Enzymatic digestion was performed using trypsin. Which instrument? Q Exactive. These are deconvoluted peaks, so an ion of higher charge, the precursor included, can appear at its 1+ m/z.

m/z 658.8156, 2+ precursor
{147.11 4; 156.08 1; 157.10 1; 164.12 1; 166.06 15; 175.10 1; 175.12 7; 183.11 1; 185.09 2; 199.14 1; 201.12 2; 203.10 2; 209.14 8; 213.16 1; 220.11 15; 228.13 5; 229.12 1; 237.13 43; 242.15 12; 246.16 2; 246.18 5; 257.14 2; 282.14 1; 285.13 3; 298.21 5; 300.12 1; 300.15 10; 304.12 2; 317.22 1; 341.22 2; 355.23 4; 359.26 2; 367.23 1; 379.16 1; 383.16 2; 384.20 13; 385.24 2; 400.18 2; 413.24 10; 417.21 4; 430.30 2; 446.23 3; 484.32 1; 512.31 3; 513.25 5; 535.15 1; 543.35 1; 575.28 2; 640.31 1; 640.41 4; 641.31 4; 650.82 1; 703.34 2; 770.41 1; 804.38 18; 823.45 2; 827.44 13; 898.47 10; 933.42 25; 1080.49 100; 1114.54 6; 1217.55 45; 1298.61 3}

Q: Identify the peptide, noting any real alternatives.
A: VHFETQEAAER, probability 99%

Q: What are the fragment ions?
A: [(1080.49, "y9"), (1217.55, "y10"), (237.13, "b2"), (933.42, "y8"), (804.38, "y7"), (384.20, "b3"), (209.14, "a2"), (175.12, "y1"), (513.25, "b4"), (446.23, "y4"), (285.13, "int HF"), (703.34, "y6"), (257.14, "int HF-CO"), (400.18, "int QEAA"), (575.28, "y5")]

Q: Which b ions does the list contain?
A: b2, b3 and b4.

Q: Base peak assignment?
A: m/z 1080.49: y9, the last 9 residues (FETQEAAER), charge 1+.

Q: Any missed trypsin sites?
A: The peptide contains none.

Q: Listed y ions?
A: y1, y4, y5, y6, y7, y8, y9 and y10.